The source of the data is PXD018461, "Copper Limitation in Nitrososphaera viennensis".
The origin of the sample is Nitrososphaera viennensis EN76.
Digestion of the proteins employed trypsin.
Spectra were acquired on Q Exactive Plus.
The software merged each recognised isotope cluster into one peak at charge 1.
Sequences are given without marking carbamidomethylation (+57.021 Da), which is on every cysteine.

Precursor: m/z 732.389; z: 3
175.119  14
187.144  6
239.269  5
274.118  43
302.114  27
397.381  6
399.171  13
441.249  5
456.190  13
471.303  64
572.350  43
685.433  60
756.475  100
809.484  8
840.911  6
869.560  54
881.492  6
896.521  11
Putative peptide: DWTEFFKDGTVLALTPAKR
Estimated confidence: 0.90
Modifications: none
Chemical formula: C102H155N25O29
Theoretical neutral mass: 2194.1423 Da
Species: Nitrososphaera viennensis
Residues the ladder does not order: D1-W2, T3-V11, P16-K18
Fragment assignments: 175.119 y1, 274.118 a2, 302.114 b2, 471.303 y4, 572.350 y5, 685.433 y6, 756.475 y7, 869.560 y8